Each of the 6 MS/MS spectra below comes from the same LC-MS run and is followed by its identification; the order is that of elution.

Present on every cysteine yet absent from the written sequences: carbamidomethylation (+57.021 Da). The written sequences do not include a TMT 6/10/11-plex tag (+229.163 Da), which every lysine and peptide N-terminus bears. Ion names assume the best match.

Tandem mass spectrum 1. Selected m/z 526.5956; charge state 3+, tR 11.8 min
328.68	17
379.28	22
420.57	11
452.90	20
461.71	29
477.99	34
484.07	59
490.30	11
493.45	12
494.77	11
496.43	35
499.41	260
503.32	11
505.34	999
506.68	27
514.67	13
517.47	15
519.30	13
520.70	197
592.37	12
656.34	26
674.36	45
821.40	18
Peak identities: b5^2+ at 379.28, y9^2+ at 461.71, p-18^3+ at 520.70, b4 at 656.34, y7 at 674.36, y8 at 821.40
Sequence: M[+15.9949]AAHTM[+15.9949]GNATVGR
Posterior probability: 90%

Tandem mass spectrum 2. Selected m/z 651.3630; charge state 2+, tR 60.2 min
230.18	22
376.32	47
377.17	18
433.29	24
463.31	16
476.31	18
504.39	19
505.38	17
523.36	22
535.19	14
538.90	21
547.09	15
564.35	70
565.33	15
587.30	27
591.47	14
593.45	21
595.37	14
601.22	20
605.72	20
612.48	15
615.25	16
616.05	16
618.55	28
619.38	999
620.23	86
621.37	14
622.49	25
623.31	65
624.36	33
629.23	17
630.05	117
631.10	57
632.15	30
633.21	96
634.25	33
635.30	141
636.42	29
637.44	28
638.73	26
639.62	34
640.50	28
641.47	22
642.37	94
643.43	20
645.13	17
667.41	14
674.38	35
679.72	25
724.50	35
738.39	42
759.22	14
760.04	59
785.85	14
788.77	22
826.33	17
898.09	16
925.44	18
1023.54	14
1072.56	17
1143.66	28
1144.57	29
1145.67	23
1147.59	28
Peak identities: y1 at 376.32, y3 at 564.35, y3 isotope at 565.33, b3 at 623.31, b3 isotope at 624.36, p-18^2+ at 642.37, b4 at 738.39
Sequence: FVM[+15.9949]DTSK
Posterior probability: 90%

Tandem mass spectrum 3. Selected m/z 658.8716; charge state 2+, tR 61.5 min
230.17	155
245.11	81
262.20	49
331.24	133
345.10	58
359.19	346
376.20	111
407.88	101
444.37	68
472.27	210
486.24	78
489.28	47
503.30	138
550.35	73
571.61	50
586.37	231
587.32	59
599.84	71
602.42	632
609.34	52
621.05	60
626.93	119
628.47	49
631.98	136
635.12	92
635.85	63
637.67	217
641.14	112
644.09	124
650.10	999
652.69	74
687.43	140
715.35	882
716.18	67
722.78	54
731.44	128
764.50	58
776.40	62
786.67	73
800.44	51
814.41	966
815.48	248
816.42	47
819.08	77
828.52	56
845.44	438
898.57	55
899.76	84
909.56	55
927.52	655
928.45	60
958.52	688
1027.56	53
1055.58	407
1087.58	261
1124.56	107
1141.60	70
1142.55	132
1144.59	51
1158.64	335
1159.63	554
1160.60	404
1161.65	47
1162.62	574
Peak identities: y2-17 at 245.11, y2 at 262.20, a1 at 331.24, b1 at 359.19, a2 at 444.37, b2 at 472.27, y4-17 at 486.24, y4 at 503.30, b3 at 586.37, b3 isotope at 587.32, y5 at 602.42, p-18^2+ at 650.10, b4 at 715.35, b4 isotope at 716.18, y6 at 731.44, b5 at 814.41, b5 isotope at 815.48, y7 at 845.44, b6-18 at 909.56, b6 at 927.52, b6 isotope at 928.45, y8 at 958.52, a7 at 1027.56, b7 at 1055.58, b8-18 at 1124.56, b8 at 1142.55
Sequence: ELNEVLQSR
Posterior probability: 99%

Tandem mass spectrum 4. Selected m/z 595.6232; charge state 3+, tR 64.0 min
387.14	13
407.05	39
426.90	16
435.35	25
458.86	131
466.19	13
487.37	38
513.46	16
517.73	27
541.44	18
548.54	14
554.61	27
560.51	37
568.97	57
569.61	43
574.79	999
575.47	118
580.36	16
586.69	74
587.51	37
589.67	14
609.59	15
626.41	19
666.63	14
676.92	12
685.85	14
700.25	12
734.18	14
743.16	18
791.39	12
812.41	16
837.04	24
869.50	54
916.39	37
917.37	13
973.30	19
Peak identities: b7^2+ at 435.35, y8^2+ at 458.86, y9^2+ at 487.37, b7 at 869.50, y8 at 916.39, y8 isotope at 917.37
Sequence: GPAGNWGPPGDYPDR
Posterior probability: 90%

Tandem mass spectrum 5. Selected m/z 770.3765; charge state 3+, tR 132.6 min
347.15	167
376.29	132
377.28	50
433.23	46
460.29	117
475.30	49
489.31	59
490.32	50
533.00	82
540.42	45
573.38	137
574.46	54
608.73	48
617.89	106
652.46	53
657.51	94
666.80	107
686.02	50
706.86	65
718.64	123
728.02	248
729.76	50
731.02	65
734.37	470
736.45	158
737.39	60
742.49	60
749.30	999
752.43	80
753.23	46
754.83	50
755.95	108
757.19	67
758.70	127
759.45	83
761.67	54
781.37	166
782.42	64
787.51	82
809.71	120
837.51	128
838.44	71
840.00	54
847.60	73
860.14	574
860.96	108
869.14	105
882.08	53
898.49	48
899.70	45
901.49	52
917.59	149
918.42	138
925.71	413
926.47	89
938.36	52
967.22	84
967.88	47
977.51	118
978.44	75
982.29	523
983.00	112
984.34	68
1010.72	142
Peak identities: y3 at 347.15, y4 at 460.29, b7^2+ at 533.00, y5 at 573.38, y5 isotope at 574.46, b3 at 652.46, y11^2+ at 666.80, b10-18^2+ at 728.02, y6 at 736.45, y6 isotope at 737.39, y13-18^2+ at 755.95, b4 at 781.37, b4 isotope at 782.42, b11^2+ at 787.51, y7 at 837.51, y7 isotope at 838.44, b12-18^2+ at 860.14, b12^2+ at 869.14, b13^2+ at 925.71, b6 at 977.51, b6 isotope at 978.44, b14^2+ at 982.29, b15^2+ at 1010.72
Sequence: QM[+15.9949]FEPVSCTFTYLLGDR
Posterior probability: 99%

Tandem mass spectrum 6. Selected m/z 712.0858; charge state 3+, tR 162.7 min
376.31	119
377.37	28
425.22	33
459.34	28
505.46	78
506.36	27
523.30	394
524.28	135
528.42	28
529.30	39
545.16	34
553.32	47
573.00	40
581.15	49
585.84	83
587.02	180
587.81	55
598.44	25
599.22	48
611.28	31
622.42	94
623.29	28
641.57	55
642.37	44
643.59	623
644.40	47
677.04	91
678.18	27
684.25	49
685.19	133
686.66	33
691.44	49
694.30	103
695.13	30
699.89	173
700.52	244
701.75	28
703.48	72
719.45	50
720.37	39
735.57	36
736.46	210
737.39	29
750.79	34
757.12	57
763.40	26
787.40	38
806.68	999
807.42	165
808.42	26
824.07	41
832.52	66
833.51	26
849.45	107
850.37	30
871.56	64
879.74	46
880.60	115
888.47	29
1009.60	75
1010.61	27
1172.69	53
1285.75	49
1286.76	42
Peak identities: y1 at 376.31, y1 isotope at 377.37, y2 at 523.30, y2 isotope at 524.28, b3 at 553.32, b8^2+ at 587.02, y3 at 622.42, y3 isotope at 623.29, b9^2+ at 643.59, b10^2+ at 699.89, y4-17 at 719.45, a5 at 735.57, y4 at 736.46, y4 isotope at 737.39, b12^2+ at 806.68, y5-17 at 832.52, y5-17 isotope at 833.51, y5 at 849.45, y5 isotope at 850.37, b7 at 1009.60, b7 isotope at 1010.61, b8 at 1172.69, b9 at 1285.75, b9 isotope at 1286.76
Sequence: IPIPLMDYILNVM[+15.9949]K
Posterior probability: 99%

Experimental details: Material from Homo sapiens was analysed. Sample details: fraction: 18. Protease used: trypsin. Acquired on Orbitrap Fusion Lumos with CID. Expect fragment mass errors of up to 0.5 m/z.